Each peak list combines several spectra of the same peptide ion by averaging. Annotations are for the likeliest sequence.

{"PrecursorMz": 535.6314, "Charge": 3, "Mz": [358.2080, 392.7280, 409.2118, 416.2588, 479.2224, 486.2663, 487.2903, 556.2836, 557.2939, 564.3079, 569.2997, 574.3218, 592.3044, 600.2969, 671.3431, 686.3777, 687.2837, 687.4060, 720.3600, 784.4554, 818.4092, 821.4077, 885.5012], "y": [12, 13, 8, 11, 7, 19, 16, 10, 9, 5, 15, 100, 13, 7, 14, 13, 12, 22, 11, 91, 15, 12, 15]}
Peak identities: 416.26 = y3, 487.29 = y4, 574.32 = y5, 687.41 = y6, 784.46 = y7, 392.73 = y7^2+, 885.50 = y8, 479.22 = b4, 592.30 = b5, 720.36 = b6, 821.41 = b7, 557.29 = y5-NH3, 564.31 = a5, 358.21 = internal-PFL, 486.27 = internal-PFLQ
Proposed peptide: YAPFLQTPISAIQR, firm, 99%
Modified residues: none; Explained intensity: 79%; Backbone bonds with an ion: 8 of 13

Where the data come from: Organism(s): Zea mays. Note that fragmentation was by CID.